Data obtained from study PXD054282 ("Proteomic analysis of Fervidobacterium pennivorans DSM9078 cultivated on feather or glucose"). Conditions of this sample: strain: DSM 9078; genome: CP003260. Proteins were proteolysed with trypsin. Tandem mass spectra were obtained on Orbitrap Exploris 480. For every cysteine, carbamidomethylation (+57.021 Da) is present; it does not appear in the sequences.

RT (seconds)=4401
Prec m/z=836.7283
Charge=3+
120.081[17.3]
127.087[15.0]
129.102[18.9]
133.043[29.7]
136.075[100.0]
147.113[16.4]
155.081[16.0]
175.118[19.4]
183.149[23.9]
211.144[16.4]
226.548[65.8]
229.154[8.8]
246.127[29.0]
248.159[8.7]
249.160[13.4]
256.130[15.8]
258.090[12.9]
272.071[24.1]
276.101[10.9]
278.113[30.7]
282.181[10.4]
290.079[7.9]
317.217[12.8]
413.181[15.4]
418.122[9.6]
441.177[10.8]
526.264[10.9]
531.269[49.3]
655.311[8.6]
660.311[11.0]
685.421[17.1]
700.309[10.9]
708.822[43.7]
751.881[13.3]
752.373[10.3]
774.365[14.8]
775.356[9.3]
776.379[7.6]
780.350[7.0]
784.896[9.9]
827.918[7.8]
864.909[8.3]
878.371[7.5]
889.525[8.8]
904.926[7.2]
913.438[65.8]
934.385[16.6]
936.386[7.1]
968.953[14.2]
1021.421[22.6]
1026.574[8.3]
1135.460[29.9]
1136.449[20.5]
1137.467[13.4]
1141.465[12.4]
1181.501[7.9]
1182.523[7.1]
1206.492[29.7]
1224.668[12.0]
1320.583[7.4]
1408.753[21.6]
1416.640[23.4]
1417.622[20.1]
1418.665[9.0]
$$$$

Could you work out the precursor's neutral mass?
2507.163 Da = 3 × (m/z − 1.00728).

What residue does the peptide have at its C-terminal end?
K = lysine.

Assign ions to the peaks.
[(147.113, "y1"), (317.217, "y3"), (685.421, "y7"), (1026.574, "y10"), (1224.668, "y12"), (1408.753, "y14"), (784.896, "y15++"), (864.909, "y16++"), (913.438, "y17++"), (278.113, "b3"), (441.177, "b4"), (780.350, "b7"), (129.102, "y1-H2O"), (776.379, "y15-NH3++"), (904.926, "y17-NH3++"), (968.953, "y18-H2O++"), (413.181, "a4"), (256.130, "int(PGT)"), (418.122, "int(PCC)"), (120.081, "immonium F"), (133.043, "immonium C(cam)"), (136.075, "immonium Y")]

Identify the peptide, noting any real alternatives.
GGYYLEPCCPSPTHGFPGTLGIK (firm)

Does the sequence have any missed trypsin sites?
There are none.

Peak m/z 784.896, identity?
mz=784.896; ion=y15++; description=the last 15 residues (CPSPTHGFPGTLGIK), charge 2+